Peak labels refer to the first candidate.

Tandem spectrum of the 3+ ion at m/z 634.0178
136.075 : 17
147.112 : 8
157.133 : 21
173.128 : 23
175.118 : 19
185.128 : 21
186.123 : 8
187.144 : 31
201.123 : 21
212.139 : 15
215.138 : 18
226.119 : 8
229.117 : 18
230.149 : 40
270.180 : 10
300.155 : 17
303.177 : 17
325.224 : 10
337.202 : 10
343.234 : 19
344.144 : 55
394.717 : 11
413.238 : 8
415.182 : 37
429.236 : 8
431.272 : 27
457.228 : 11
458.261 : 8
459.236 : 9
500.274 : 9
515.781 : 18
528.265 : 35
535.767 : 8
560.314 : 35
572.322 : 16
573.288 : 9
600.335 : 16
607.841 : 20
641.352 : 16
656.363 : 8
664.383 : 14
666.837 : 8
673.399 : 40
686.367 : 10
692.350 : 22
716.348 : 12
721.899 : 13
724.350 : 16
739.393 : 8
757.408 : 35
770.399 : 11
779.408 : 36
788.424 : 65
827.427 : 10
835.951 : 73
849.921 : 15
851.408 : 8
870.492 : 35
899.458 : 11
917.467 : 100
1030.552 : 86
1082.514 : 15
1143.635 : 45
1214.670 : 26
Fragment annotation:
- 175.12: y1
- 303.18: y2
- 431.27: y3
- 560.31: y4
- 673.40: y5
- 337.20: y5++
- 788.42: y6
- 394.72: y6++
- 917.47: y7
- 459.24: y7++
- 1030.55: y8
- 515.78: y8++
- 1143.64: y9
- 572.32: y9++
- 1214.67: y10
- 607.84: y10++
- 664.38: y11++
- 721.90: y12++
- 779.41: y13++
- 835.95: y14++
- 600.34: y15+++
- 230.15: b2
- 343.23: b3
- 458.26: b4
- 573.29: b5
- 686.37: b6
- 757.41: b7
- 870.49: b8
- 899.46: y7-H2O
- 770.40: y13-H2O++
- 212.14: b2-H2O
- 325.22: b3-H2O
- 739.39: b7-H2O
- 157.13: int(LA-CO)
- 185.13: int(LA)
- 201.12: int(LD-CO)
- 229.12: int(LD)
- 300.16: int(DLA)
- 344.14: int(LDD)
- 413.24: int(DLAL)
- 415.18: int(DDLA)
- 457.23: int(LDDL)
Top candidate: TKLDDLALLEDLEKQR
How sure: firm, 99%
Other candidates: none in contention
Mods: none
Calculated monoisotopic mass: 1899.0313 Da
Bonds covered: 15 of 15
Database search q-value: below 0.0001
Measured neutral mass: 1899.032 Da
Order not shown by the fragments: none

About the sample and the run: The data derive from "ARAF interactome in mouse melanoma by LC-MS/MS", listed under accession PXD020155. The sample derives from Mus musculus. The sample: strain: NRAS-mutated mouse melanoma cells; material: cultured melanoma cells; medium: HAM F-12 with 10% fetal bovine serum; extract: anti-ARAF immunoprecipitation, on-bead tryptic digest. The peptides come from proteins digested with trypsin. Instrument = Q Exactive HF-X; fragmentation = HCD.